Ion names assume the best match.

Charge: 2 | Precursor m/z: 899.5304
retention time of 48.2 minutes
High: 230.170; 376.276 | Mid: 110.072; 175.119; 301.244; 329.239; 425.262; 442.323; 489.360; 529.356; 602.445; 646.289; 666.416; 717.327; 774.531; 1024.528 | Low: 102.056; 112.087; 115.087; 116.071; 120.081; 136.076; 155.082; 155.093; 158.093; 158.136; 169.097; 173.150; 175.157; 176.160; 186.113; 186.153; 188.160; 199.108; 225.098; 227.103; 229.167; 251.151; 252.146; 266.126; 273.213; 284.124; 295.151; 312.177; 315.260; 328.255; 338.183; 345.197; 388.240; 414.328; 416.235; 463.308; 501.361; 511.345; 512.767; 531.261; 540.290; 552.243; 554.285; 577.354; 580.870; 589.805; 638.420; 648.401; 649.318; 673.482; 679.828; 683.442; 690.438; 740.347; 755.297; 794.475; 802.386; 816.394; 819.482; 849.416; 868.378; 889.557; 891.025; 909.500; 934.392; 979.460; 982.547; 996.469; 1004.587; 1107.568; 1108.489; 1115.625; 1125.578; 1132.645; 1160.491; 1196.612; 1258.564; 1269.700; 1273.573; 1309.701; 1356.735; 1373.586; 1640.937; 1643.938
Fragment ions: 376.276 -> y1 +K[TMT6plex], 489.360 -> y2 +L, 602.445 -> y3 +L, 673.482 -> y4 +A, 774.531 -> y5 +T, 889.557 -> y6 +D, 1004.587 -> y7 +D, 1132.645 -> y8 +Q, 1269.700 -> y9 +H, 1356.735 -> y10 +S, 329.239 -> b1 +[TMT6plex]-V, 442.323 -> b2 +L, 529.356 -> b3 +S, 666.416 -> b4 +H, 794.475 -> b5 +Q, 909.500 -> b6 +D, 1024.528 -> b7 +D, 512.767 -> b7(2+), 1125.578 -> b8 +T, 1196.612 -> b9 +A, 1309.701 -> b10 +L, 1115.625 -> y8-17, 511.345 -> b3-18, 648.401 -> b4-18, 1107.568 -> b8-18, 554.285 -> b8-18(2+), 589.805 -> b9-18(2+), 301.244 -> a1, 414.328 -> a2, 501.361 -> a3, 638.420 -> a4, 225.098 -> internal SH, 266.126 -> internal HQ, 338.183 -> internal LSH, 110.072 -> Imm-H, 230.170 -> whole tag
Hits:
1) [TMT6plex]-VLSHQDDTALLK[TMT6plex] (very strong)
PTMs: a TMT 6/10/11-plex tag on the N-terminus and a TMT 6/10/11-plex tag on K12
Molecular formula: C74[13C]8H138N18[15N]2O24
Explained intensity: 61%
Bond coverage: 11 of 11
Source protein: Cullin-5 (Cul5, Q9D5V5)
Location: 80-91
Precursor neutral mass: 1797.046 Da
Stretches of unproven order: none
Further peaks fit a co-eluting peptide: [TMT6plex]-DADDAVYELNSK[TMT6plex], 2+, precursor 899.47. Ions: 416.235 -> b2, 463.308 -> y2, 531.261 -> b3, 577.354 -> y3, 646.289 -> b4, 690.438 -> y4, 717.327 -> b5, 816.394 -> b6, 819.482 -> y5, 979.460 -> b7, 982.547 -> y6

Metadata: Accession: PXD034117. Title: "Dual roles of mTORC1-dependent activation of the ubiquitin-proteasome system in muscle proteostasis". Origin (species): Mus musculus. Protease: trypsin. Recorded on Q Exactive HF.